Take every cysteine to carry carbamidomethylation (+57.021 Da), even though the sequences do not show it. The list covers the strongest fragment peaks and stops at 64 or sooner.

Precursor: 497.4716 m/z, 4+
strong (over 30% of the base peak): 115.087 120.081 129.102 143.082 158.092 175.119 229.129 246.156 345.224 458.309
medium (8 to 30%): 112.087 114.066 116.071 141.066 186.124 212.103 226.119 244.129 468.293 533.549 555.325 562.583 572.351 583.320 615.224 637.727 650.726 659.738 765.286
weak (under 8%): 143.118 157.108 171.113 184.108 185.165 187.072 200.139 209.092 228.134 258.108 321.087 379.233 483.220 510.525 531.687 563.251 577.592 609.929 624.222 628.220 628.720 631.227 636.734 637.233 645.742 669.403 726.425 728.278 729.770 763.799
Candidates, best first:
#1 AADKDNCFATEGPNLVAR + a calcium ion in place of two protons (+37.947 Da) (site open) - good, 90%
Protein match: Albumin (Alb, P02770) | Residues: 585-602
Fragment matches:
112.087 → imm(R-NH3)
115.087 → a2
120.081 → imm(F)
143.082 → b2
143.118 → int. VA-CO
157.108 → y1-H2O
158.092 → y1-NH3
171.113 → int. VA
175.119 → y1
184.108 → int. PN-CO
187.072 → int. AD
200.139 → int. NL-CO
212.103 → int. PN
228.134 → int. NL
229.129 → y2-NH3
244.129 → int. DK
246.156 → y2
258.108 → b3
345.224 → y3
458.309 → y4
555.325 → y5-NH3
572.351 → y5
631.227 → b11(2+)
650.726 → b12-H2O(2+)
659.738 → b12(2+)
669.403 → y6
726.425 → y7
765.286 → b14(2+)

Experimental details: The material is from Rattus norvegicus. Sample details: method: nanoLC-MS/MS, data-dependent acquisition, label-free. The peptides result from digestion with trypsin.